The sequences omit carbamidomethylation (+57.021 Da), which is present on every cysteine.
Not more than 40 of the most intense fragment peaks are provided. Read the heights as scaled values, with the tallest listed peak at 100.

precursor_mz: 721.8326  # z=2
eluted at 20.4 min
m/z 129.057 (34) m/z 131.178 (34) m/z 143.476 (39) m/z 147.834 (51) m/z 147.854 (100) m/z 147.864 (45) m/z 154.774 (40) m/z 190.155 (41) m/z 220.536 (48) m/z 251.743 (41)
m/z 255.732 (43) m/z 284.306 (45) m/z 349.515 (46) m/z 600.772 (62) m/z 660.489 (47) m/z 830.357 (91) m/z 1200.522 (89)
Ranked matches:
1) EIGEALCEEGHAK [60%]
Annotated peaks:
830.357 → y7
1200.522 → y11
600.772 → y11++

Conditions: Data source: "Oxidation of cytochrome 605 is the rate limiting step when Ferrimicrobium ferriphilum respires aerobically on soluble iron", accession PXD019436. Sample origin: Ferrimicrobium acidiphilum DSM 19497. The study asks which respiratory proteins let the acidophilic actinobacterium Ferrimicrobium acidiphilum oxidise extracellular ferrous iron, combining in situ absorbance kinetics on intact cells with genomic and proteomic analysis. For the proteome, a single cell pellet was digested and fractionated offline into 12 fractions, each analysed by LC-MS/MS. The sample: strain: DSM 19497; material: cells. The peptides come from proteins digested with trypsin. Acquisition details: instrument Orbitrap Fusion, fragmentation HCD.